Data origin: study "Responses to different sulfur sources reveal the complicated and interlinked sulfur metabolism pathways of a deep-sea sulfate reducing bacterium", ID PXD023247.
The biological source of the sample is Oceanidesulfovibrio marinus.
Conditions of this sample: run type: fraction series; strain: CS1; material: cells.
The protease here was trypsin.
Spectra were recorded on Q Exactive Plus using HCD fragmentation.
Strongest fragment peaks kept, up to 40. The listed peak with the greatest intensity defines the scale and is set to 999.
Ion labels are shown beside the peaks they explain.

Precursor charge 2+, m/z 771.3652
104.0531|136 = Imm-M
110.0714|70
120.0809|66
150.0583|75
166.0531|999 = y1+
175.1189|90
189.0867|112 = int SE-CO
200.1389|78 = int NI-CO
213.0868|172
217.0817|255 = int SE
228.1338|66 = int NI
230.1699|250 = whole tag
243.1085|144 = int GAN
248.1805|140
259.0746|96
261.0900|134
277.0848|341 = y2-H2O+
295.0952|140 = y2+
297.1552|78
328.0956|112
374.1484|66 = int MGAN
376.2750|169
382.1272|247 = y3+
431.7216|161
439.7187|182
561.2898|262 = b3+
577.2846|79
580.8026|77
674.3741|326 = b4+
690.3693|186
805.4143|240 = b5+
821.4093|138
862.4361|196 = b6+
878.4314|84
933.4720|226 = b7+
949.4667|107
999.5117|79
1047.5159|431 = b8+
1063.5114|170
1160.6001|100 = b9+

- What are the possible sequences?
  [TMT6plex]-MAEIMGANISEM[Oxidation], probability 99%

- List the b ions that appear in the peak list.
  b3, b4, b5, b6, b7, b8 and b9.